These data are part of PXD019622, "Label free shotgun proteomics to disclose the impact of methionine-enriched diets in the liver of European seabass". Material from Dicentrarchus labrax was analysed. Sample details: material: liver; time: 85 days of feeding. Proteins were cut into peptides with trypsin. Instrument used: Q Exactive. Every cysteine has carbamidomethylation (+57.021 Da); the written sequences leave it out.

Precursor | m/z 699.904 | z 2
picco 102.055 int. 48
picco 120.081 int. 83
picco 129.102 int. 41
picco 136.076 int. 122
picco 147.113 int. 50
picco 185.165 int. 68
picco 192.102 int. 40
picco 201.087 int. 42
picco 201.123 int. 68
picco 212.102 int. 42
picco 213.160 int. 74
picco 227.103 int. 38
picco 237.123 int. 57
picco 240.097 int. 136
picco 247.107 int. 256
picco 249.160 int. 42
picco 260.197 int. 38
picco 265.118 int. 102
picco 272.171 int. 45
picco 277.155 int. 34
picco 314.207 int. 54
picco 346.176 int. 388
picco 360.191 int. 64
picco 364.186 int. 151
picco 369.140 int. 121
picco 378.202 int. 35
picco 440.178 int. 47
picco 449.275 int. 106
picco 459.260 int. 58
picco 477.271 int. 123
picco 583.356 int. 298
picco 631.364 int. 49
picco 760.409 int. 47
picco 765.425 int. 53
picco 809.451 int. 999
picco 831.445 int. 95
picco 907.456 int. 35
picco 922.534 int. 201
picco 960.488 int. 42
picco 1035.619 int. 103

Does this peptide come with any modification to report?
No modifications to list.

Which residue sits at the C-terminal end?
R = arginine.

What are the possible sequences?
YTVIIPEPLTPR
Est. probability: 0.99

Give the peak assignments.
immonium E at 102.055, immonium Y at 136.076, VI-CO internal at 185.165, TV internal at 201.123, VI internal at 213.160, PE internal at 227.103, a2 at 237.123, b2-H2O at 247.107, b2 at 265.118, y2 at 272.171, TVI internal at 314.207, b3-H2O at 346.176, b3 at 364.186, a4 at 449.275, b4-H2O at 459.260, b4 at 477.271, y5 at 583.356, y7 at 809.451, y8 at 922.534, y9 at 1035.619

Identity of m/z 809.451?
m/z 809.451: y7, the last 7 residues (PEPLTPR), charge 1+.

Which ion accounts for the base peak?
Ion y7 is the peak at m/z 809.451: the last 7 residues (PEPLTPR), charge 1+.